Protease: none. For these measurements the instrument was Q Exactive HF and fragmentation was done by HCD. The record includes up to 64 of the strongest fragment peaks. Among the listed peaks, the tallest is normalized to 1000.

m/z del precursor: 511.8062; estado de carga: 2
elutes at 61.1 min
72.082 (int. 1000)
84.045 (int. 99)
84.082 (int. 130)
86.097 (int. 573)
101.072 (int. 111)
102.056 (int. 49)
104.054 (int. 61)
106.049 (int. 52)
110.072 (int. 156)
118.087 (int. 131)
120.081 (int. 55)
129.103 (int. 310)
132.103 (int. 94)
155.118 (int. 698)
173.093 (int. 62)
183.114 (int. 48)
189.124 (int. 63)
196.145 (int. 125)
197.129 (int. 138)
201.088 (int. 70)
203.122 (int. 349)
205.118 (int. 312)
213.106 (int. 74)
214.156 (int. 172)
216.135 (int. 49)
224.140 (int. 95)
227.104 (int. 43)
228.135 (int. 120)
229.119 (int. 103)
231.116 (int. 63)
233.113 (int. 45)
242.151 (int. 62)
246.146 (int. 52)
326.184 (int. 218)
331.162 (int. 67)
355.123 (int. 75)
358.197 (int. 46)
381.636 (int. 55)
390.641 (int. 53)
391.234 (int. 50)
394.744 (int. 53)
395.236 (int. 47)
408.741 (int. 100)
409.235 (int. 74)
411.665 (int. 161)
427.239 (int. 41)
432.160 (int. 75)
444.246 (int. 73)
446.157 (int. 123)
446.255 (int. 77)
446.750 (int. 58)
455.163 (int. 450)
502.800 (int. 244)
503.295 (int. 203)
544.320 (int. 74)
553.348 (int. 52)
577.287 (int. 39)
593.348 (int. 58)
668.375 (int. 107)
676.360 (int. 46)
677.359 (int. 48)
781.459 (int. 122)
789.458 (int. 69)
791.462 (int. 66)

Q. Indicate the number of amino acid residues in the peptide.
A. Its length is 9 residues.

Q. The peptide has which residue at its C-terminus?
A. L/I, that is, leucine or isoleucine.

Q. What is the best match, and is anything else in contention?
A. QLLDKVHGL
Match confidence: highly likely
Alternative assignments: QLIQTLHAV (less likely)
More than one peptide fits the precursor and some of the fragments.

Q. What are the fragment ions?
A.
mz,ion
72.082,immonium V
84.045,immonium Q-NH3
84.082,immonium K-NH3
86.097,immonium L/I
101.072,a1+
110.072,immonium H
132.103,y1+
189.124,y2+
214.156,a2+
224.140,b2-H2O+
229.119,internal LD
242.151,b2+
326.184,y3+
391.234,y7++
408.741,b7-H2O++
409.235,b7-NH3++
446.255,b8++
502.800,precursor-H2O++
503.295,precursor-NH3++
553.348,y5+
668.375,y6+
781.459,y7+

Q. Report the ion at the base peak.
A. The annotation at m/z 72.082 is immonium V, which stands for the immonium ion of valine.

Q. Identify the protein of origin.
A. EMILIN-3 (EMILIN3, Q9NT22), residues 267 to 275.

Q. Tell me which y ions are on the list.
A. y1, y2, y3, y5, y6 and y7.